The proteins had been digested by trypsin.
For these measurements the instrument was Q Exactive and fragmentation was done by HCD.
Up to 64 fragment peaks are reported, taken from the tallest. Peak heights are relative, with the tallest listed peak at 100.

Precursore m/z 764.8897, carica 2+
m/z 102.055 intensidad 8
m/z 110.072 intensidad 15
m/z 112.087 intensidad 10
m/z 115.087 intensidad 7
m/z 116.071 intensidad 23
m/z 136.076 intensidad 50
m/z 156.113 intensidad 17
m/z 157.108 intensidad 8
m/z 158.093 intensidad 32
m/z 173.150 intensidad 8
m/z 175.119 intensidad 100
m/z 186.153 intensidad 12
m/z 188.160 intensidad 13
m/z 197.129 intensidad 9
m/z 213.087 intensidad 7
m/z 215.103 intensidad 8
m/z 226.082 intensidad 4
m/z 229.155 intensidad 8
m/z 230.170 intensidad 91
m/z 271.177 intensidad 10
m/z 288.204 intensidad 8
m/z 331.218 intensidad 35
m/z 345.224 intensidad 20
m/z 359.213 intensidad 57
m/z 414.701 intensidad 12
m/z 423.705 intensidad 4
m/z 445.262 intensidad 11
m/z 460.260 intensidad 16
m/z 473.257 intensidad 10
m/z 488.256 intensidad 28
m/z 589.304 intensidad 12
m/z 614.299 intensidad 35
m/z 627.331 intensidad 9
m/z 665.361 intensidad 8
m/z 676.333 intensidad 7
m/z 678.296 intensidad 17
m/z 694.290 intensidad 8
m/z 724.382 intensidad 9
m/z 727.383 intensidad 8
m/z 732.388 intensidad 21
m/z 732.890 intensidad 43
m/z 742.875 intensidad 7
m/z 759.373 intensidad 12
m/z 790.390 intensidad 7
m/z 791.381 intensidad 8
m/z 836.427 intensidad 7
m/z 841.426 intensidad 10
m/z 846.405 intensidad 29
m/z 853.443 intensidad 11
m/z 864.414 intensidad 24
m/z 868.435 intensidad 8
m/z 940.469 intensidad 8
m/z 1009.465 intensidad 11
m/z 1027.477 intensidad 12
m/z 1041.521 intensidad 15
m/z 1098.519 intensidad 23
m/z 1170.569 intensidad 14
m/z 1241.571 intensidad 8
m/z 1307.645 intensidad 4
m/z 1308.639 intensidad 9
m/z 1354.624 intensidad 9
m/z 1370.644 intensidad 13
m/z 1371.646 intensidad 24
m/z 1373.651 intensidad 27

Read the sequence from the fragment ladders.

The neutral mass is 1527.765 Da for the 2+ precursor at m/z 764.8897.

Series: y; read from: C-terminus; start: water plus a proton (19.018):
y1 175.119: +156.101 = R
y2 288.204: +113.085 = L/I
y ion 665.361: +377.157 = a gap, left open
y ion 853.443: +188.082 = a gap (could be S + T, in either order)
y ion 940.469: +87.026 = S
y ion 1041.521: +101.052 = T
y ion 1170.569: +129.048 = E
From the last y ion to the intact peptide (MH+): 358.20 = E with the terminal +229.16

b ions read from the N-terminal end; the starting point is a proton (1.007):
b1 359.213: +358.206 = E with the terminal +229.16
b2 488.256: +129.043 = E
b3 589.304: +101.048 = T
b4 676.333: +87.029 = S
b6 864.414: +188.081 = a gap (could be G + M, or S + T, in either order)
b7 1027.477: +163.063 = Y
b8 1098.519: +71.042 = A
b9 1241.571: +143.052 = E(+14.02)
Delta (MH+ - H2O - last b): 269.19 = a gap (could be L/I + R, in either order)

The steps fix [TMT6plex]-EETS(188.081 Da)YAE[Methyl]LR, where a mass stands for residues that they leave open. Each L may be isoleucine.

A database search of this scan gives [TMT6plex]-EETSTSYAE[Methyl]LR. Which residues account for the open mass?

Gap 188.081 -> TS (188.080)
The peptide's calculated mass is 1527.762 Da.

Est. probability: 90%
Fragment assignments: 175.119 = y1 | 288.204 = y2 | 665.361 = y5 | 853.443 = y7 | 940.469 = y8 | 1041.521 = y9 | 1170.569 = y10 | 359.213 = b1 | 488.256 = b2 | 589.304 = b3 | 676.333 = b4 | 864.414 = b6 | 1027.477 = b7 | 1098.519 = b8 | 1241.571 = b9 | 157.108 = y1-H2O | 158.093 = y1-NH3 | 271.177 = y2-NH3 | 759.373 = b5-H2O | 846.405 = b6-H2O | 1009.465 = b7-H2O | 331.218 = a1 | 460.260 = a2 | 836.427 = a6 | 215.103 = int(AE[Methyl]) | 102.055 = imm(E) | 112.087 = imm(R-NH3) | 136.076 = imm(Y) | 230.170 = cleaved tag